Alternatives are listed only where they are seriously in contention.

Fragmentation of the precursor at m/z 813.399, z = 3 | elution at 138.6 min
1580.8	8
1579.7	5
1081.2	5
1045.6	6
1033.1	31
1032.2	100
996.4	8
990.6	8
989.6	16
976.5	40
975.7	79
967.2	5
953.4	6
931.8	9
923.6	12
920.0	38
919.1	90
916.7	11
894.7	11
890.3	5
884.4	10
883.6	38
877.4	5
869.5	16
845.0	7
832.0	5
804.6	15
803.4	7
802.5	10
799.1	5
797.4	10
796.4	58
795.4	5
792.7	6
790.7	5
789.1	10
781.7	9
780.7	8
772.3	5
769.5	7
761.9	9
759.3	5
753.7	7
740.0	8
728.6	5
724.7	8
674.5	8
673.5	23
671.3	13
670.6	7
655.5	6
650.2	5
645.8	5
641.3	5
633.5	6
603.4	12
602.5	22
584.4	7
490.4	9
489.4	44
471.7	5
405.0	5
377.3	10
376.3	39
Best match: [TMT6plex]-MEC[Carbamidomethyl]PEIDC[Carbamidomethyl]EEGWALLK[TMT6plex] [0.90]
Molecular formula: C100[13C]8H170N22[15N]2O33S3
Calculated mass: 2437.1733 Da
Explained intensity: 53%
Cleavages seen: 9 of 15
Protein: Antiviral innate immune response effector IFIT1 (IFIT1, P09914)
Taxon: Homo sapiens
Neutral mass: 2437.175 Da
Residues the ladder does not order: M1-C3, P4-I6, D7-E9
Assigned peaks:
376.3,y_1
489.4,y_2
602.5,y_3
673.5,y_4
916.7,y_6
1045.6,y_7
650.2,b_3
989.6,b_6
761.9,b_10²⁺
1579.7,b_11
883.6,b_12²⁺
919.1,b_13²⁺
975.7,b_14²⁺
1032.2,b_15²⁺
584.4,y_3-H2O
655.5,y_4-H2O
377.3,y_1 M+1
603.4,y_3 M+1
674.5,y_4 M+1
990.6,b_6 M+1

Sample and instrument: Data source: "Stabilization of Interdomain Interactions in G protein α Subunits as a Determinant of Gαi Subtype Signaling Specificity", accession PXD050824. Sample from Homo sapiens. The digesting enzyme was trypsin. These are CID spectra acquired on Orbitrap Fusion. Low-resolution MS/MS; allow 0.5 m/z on fragment masses.